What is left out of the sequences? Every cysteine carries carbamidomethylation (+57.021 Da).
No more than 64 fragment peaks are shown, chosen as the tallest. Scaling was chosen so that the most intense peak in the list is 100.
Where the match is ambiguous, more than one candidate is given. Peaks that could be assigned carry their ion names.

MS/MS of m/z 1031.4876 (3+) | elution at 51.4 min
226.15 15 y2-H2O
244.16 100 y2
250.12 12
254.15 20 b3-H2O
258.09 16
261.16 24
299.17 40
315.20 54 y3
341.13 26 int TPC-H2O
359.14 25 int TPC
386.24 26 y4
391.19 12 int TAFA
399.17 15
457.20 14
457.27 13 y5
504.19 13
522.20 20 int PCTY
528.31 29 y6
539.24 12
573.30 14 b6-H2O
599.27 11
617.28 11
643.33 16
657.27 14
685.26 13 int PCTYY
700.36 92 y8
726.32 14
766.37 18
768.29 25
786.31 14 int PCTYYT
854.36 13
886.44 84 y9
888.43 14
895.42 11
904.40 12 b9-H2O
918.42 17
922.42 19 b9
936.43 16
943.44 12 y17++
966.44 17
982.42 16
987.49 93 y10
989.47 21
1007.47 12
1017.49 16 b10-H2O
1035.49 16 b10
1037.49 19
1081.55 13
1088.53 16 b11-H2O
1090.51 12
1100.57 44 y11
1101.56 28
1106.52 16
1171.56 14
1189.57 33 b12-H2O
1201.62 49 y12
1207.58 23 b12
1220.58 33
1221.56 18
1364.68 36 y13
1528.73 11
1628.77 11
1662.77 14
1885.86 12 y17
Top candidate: VTAFATSDELATPCTYYTLTWGDAAAAPK (prob. 0.99)
Mods: only the fixed ones
Error: -2.4 ppm
Share of listed intensity explained: 62%
Bond coverage: 14 of 28
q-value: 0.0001
Source protein: EF-1 guanine nucleotide exchange domain-containing protein (TGGT1_219140, A0A125YHV0)
Observed mass: 3091.441 Da
Order taken from the database: V1-E9, A11-T12, P13-Y16, G22-D23, P28-K29

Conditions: Organism: Toxoplasma gondii GT1. The study characterises Daughter Cell Scaffold proteins (DCS1, DCS2, PP2A-B2/DCS3) needed for cytokinetic abscission in Toxoplasma gondii tachyzoites. HA-tagged auxin-degradable strains and the parental Tir1 strain were used in anti-HA co-immunoprecipitations, with input and bound fractions analysed by mass spectrometry to find interacting partners. Recorded for this sample: material: tachyzoites. The protease here was trypsin. Spectra were acquired on Q Exactive.